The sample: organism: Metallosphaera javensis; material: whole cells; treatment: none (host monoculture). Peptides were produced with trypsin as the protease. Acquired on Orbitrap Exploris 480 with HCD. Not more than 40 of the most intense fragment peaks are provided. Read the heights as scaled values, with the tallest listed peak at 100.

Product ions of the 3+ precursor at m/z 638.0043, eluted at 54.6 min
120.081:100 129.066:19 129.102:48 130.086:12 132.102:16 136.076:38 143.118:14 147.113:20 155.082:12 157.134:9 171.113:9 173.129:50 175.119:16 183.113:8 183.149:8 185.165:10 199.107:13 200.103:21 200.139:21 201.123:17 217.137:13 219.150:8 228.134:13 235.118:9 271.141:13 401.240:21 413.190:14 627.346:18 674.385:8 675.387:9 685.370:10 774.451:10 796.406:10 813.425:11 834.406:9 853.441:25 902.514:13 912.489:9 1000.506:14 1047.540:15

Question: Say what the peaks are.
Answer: 120.08 -> Imm-F, 853.44 -> b9, 200.10 -> b3, 401.24 -> y4, 200.14 -> internal VQ-CO, 129.07 -> b2, 627.35 -> b7, 132.10 -> y1, 1000.51 -> b10, 413.19 -> internal QFH, 271.14 -> b4, 228.13 -> internal VQ, 199.11 -> internal PT, 813.43 -> y7, 685.37 -> y6, 796.41 -> y7-NH3, 171.11 -> internal PT-CO, 912.49 -> y8, 235.12 -> internal HP

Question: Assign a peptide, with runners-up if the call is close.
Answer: AGAALKDPEFVQFHPTAL
Probability: 0.99